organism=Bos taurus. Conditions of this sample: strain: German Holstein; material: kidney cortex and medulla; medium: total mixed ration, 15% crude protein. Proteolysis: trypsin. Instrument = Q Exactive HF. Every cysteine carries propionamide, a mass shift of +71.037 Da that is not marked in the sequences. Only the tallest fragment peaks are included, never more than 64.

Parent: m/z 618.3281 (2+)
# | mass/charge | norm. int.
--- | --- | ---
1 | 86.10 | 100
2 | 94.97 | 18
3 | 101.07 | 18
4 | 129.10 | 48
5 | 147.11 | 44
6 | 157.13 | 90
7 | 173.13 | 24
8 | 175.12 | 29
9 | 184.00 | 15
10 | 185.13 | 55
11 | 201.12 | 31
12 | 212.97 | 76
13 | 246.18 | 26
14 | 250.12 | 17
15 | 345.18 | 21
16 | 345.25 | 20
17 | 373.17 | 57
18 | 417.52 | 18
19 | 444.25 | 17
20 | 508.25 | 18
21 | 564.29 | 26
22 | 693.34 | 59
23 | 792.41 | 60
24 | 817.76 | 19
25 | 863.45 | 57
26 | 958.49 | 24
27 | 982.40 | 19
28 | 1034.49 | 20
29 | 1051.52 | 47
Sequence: ALSTAVESTGTAK (prob. 99%)
Modifications: none | Molecular formula: C51H90N14O21 | Precursor mass error: +0.9 ppm | Backbone bonds with an ion: 6 of 12 | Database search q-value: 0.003 | Protein: Major vault protein (MVP, Q3SYU9) | Protein positions: 711-723 | Taxon: Bos taurus | Measured neutral mass: 1234.642 Da | Specificity: one end was not made by the enzyme
Annotated peaks: 86.10 = imm(L/I), 157.13 = a2, 792.41 = y8, 693.34 = y7, 863.45 = y9, 185.13 = b2, 129.10 = y1-H2O, 1051.52 = y11, 147.11 = y1, 201.12 = y2-NH3, 564.29 = y6, 1034.49 = y11-NH3, 444.25 = b5